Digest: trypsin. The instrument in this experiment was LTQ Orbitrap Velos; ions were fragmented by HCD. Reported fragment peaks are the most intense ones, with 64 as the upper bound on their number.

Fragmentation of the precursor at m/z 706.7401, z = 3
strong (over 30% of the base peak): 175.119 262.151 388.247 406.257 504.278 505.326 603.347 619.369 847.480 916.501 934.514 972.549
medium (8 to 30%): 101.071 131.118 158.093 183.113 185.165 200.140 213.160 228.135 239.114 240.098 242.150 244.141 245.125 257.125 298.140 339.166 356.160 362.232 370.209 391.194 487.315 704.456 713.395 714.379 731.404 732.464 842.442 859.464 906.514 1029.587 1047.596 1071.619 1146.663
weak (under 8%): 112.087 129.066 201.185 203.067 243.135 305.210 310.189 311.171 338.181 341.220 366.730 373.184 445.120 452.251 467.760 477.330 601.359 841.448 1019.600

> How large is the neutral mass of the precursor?
It comes to 2117.198 Da, via (m/z − 1.00728) × 3.

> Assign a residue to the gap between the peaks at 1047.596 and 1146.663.
The gap amounts to 99.067; the matching residue is valine (V) at residue mass 99.068.

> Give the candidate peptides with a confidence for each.
1. [iTRAQ8plex]-TVNLDSLVLQQVLESR (0.99)

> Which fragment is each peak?
101.071  immonium Q
112.087  immonium R-NH3
158.093  y1-NH3
175.119  y1
185.165  internal-LV-CO
200.140  internal-NL-CO
203.067  internal-DS
213.160  internal-LV
228.135  internal-NL
242.150  internal-LQ
243.135  internal-LE
244.141  y2-H2O
245.125  y2-NH3
257.125  internal-QQ
262.151  y2
305.210  tag ion
341.220  internal-VLQ
370.209  internal-LQQ
373.184  y3-H2O
391.194  y3
406.257  b1
477.330  a2
487.315  b2-H2O
504.278  y4
505.326  b2
601.359  b3-H2O
603.347  y5
619.369  b3
704.456  a4
713.395  y6-H2O
714.379  y6-NH3
731.404  y6
732.464  b4
841.448  y7-H2O
842.442  y7-NH3
847.480  b5
859.464  y7
906.514  a6
916.501  b6-H2O
934.514  b6
972.549  y8
1019.600  a7
1029.587  b7-H2O
1047.596  b7
1071.619  y9
1146.663  b8

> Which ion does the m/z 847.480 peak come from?
mz=847.480; ion=b5; description=the first 5 residues (TVNLD), charge 1+

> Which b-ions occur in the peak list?
b1, b2, b3, b4, b5, b6, b7 and b8.

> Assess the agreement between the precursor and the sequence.
The error is -0.7 ppm, given a calculated m/z of 706.7406.

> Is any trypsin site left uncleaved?
There are none.